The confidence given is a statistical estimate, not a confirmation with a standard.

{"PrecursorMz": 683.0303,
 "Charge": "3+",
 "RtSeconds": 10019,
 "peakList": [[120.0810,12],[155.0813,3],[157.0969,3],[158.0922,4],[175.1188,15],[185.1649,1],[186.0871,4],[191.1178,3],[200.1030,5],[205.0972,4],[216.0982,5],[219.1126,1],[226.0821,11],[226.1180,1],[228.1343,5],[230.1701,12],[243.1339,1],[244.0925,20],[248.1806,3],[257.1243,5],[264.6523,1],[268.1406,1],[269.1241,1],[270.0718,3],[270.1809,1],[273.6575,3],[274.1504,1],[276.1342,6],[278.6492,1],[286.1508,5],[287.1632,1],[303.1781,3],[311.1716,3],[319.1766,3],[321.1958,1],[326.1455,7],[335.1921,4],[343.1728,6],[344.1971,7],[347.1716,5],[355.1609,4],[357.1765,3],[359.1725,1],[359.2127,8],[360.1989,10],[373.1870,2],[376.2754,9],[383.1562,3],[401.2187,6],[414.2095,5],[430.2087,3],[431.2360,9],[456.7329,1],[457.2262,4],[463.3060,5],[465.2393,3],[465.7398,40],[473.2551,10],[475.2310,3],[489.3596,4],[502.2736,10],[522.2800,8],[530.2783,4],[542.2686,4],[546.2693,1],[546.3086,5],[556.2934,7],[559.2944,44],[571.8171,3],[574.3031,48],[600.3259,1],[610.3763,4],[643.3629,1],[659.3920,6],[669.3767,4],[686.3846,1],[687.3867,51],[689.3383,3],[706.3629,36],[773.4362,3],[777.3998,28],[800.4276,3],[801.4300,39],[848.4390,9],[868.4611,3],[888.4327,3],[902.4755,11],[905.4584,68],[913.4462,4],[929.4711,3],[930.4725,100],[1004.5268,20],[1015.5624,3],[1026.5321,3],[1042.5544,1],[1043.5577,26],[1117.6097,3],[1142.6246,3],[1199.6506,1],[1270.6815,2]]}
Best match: (+229.16)-ENTLNQ(+0.98)LVGAAFGAAGQR
Estimated confidence: 99%
Modifications: a TMT 6/10/11-plex tag on the N-terminus and deamidation on Q6 | Formula: C85[13C]4H144N25[15N]O29 | Matched intensity: 80% | Backbone bonds with an ion: 17 of 17 | Protein's organism: Homo sapiens | Measured neutral mass: 2046.069 Da | Order taken from the database: none
Peak assignments: imm(F) = 120.0810; int. VG = 157.0969; y1-NH3 = 158.0922; y1 = 175.1188; int. GQ = 186.0871; int. AF-CO = 191.1178; int. GAA = 200.1030; int. FG = 205.0972; int. NT = 216.0982; int. AF = 219.1126; int. LN = 228.1343; whole tag = 230.1701; int. Q(+0.98)L = 243.1339; int. NQ(+0.98) = 244.0925; int. AGQ = 257.1243; int. LVG = 270.1809; int. AFG = 276.1342; y2-NH3 = 286.1508; y2 = 303.1781; y3-NH3 = 343.1728; int. GAAF = 347.1716; int. LNQ(+0.98) = 357.1765; b1 = 359.2127; y3 = 360.1989; y4-NH3 = 414.2095; y4 = 431.2360; b2 = 473.2551; y5 = 502.2736; y6-NH3 = 542.2686; a3 = 546.3086; b3-H2O = 556.2934; y6 = 559.2944; b3 = 574.3031; a4 = 659.3920; b4-H2O = 669.3767; b4 = 687.3867; y7-NH3 = 689.3383; y7 = 706.3629; a5 = 773.4362; y8 = 777.3998; b5 = 801.4300; y9 = 848.4390; y10-NH3 = 888.4327; a6 = 902.4755; y10 = 905.4584; b6-NH3 = 913.4462; b6 = 930.4725; y11 = 1004.5268; a7 = 1015.5624; b7-NH3 = 1026.5321; b7 = 1043.5577; y12 = 1117.6097; b8 = 1142.6246; b9 = 1199.6506; b10 = 1270.6815

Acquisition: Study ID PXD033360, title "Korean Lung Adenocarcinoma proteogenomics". This one is from Homo sapiens. Conditions of this sample: material: lung tissue; clinical group: never-smoker lung adenocarcinoma without EGFR or ALK alteration; extract: tryptic peptides, high-pH reversed-phase fraction, global proteome; fraction: 10. Digestion enzyme: trypsin. Measured on Q Exactive (HCD).